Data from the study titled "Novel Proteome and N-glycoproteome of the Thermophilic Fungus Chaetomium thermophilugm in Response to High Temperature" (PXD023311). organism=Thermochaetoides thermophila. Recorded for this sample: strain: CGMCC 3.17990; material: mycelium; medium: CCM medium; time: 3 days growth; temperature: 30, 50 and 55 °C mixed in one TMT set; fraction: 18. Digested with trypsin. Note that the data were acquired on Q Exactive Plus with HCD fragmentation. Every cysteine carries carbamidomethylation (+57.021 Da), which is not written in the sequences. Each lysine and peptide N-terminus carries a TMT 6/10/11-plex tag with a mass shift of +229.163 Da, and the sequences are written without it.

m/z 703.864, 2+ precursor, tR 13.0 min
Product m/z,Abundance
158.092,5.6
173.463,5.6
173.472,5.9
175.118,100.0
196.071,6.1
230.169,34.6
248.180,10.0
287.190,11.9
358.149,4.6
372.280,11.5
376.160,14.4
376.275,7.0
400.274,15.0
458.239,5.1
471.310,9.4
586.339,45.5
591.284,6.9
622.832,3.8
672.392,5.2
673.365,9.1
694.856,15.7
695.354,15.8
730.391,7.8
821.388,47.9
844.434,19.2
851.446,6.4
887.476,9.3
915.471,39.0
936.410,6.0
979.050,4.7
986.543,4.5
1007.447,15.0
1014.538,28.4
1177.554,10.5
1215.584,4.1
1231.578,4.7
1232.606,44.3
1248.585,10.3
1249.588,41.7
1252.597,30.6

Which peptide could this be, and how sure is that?
1. GIADSGNAVW[Dioxidation]R (prob. 90%)

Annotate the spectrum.
175.118 -> y1, 821.388 -> y7, 936.410 -> y8, 1007.447 -> y9, 287.190 -> b1, 400.274 -> b2, 471.310 -> b3, 586.339 -> b4, 673.365 -> b5, 730.391 -> b6, 844.434 -> b7, 915.471 -> b8, 1014.538 -> b9, 1232.606 -> b10, 158.092 -> y1-NH3, 376.160 -> y2-NH3, 1215.584 -> b10-NH3, 372.280 -> a2, 887.476 -> a8, 986.543 -> a9, 694.856 -> parent-H2O 2+, 695.354 -> parent-NH3 2+, 230.169 -> cleaved tag

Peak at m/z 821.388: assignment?
m/z 821.388 is due to y7, that is, the last 7 residues (SGNAVWR), charge 1+.

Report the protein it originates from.
Carbon-sulfur lyase-like protein (CTHT_0051380, G0SDD3, Chaetomium thermophilum), residues 62 to 72.

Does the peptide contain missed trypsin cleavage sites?
Missed cleavages: none.